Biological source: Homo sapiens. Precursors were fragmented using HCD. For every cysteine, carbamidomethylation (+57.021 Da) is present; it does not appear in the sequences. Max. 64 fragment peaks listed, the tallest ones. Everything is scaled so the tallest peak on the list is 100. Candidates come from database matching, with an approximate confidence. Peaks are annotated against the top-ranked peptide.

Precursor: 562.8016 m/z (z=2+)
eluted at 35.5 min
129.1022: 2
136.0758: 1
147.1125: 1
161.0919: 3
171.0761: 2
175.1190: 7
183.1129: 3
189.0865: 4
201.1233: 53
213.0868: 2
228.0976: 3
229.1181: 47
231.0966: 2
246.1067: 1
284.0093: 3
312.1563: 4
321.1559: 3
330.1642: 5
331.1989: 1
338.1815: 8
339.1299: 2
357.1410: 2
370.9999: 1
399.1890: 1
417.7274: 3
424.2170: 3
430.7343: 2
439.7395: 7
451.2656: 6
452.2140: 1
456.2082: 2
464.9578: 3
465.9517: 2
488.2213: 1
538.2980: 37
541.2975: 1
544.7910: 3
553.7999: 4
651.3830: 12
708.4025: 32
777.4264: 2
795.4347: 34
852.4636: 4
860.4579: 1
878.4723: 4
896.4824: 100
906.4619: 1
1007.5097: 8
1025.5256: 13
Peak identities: y1 at 175.12; y2 at 338.18; y3 at 451.27; y4 at 538.30; y5 at 651.38; y6 at 708.40; y7 at 795.43; y8 at 896.48; y9 at 1025.53; b2 at 229.12; b3 at 330.16; y2-NH3 at 321.16; y7-H2O at 777.43; y8-H2O at 878.47; y8-H2O++ at 439.74; y9-H2O at 1007.51; b3-H2O at 312.16; b4-H2O at 399.19; b5-H2O at 456.21; a2 at 201.12; prec-H2O++ at 553.80; internal-TS-CO at 161.09; internal-TS-H2O at 171.08; internal-TS at 189.09; internal-ET-H2O at 213.09; internal-TSG-H2O at 228.10; internal-ET at 231.10; internal-TSG at 246.11; immonium Y at 136.08
Top hit: VETSGISIYR [near certain, 99%]
Modified residues: none
Order not shown by the fragments: none